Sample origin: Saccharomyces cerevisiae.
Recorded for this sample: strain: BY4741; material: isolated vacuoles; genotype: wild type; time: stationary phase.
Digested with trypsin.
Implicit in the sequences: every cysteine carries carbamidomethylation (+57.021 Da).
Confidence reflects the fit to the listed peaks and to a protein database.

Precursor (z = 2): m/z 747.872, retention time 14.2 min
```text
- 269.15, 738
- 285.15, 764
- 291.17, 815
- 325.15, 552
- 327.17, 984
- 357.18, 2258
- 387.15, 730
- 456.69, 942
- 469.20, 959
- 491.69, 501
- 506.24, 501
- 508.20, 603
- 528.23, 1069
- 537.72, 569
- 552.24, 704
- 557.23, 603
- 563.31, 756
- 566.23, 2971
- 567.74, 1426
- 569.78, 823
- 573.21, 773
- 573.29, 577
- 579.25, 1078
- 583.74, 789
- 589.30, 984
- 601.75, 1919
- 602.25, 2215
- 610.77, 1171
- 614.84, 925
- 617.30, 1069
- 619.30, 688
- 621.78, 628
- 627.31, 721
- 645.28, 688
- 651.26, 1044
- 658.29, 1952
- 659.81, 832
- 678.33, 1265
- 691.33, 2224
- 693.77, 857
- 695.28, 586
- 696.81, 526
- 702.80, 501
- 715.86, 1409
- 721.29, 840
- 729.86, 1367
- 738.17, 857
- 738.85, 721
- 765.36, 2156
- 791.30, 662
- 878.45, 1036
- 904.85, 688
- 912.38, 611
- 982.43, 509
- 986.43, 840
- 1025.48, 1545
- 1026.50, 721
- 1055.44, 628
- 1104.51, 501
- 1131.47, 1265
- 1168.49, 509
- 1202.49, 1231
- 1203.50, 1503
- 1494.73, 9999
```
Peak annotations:
* 357.18 = b3
* 563.31 = y5
* 569.78 = y10 2+
* 617.30 = b5
* 678.33 = y6
* 691.33 = y12 2+
* 738.85 = precursor-H2O 2+
* 765.36 = y7
* 878.45 = y8
* 1025.48 = y9
* 1494.73 = precursor
Hits: {"IENIM[Oxidation]ISDSSEIK": 0.99}
PTMs: oxidation on M5
Formula: C62H107N15O25S
Calculated monoisotopic mass: 1493.7283 Da
Matched intensity: 33%
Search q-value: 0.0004
From protein: Serine/threonine protein kinase KIN1 (KIN1, P13185)
Species: Saccharomyces cerevisiae
Residues whose order the peaks leave open: E2-N3, S9-K13